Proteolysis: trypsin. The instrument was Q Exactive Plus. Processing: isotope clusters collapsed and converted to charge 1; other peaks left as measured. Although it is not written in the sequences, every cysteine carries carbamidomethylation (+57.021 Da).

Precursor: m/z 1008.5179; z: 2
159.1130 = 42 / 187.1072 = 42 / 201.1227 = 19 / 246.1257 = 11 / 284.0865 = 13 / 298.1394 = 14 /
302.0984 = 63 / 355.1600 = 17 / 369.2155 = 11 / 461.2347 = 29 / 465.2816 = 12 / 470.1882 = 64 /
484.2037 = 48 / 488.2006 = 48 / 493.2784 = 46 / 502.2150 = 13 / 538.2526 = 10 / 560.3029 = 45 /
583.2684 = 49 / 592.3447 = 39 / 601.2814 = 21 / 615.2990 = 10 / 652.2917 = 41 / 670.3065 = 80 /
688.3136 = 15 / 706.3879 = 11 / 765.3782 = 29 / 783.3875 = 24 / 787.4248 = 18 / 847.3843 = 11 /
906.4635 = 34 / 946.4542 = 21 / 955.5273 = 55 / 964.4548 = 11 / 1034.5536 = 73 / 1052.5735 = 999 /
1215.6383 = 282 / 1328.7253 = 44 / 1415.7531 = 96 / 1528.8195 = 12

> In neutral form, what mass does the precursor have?
(m/z − 1.00728) × 2 = 2015.021 Da.

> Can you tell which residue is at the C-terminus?
Residue: lysine (K).

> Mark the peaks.
ion	m/z
a2	159.11
b2	187.11
internal LS	201.12
internal EGD-H2O	284.09
b3-H2O	298.14
internal EGD	302.10
b4-H2O	355.16
y4	461.23
b5-H2O	470.19
b5	488.20
internal PPANI	493.28
y5	560.30
b6-H2O	583.27
internal PPANIV	592.34
b6	601.28
b7-H2O	670.31
b7	688.31
b8-H2O	783.39
y7	787.42
y17-H2O²⁺	906.46
b9-H2O	946.45
y9	955.53
b9	964.45
y10-H2O	1034.55
y10	1052.57
y11	1215.64
y12	1328.73
y13	1415.75
y14	1528.82

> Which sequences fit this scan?
1. SVEGDLSLYPPANIVNAEK, probability 99%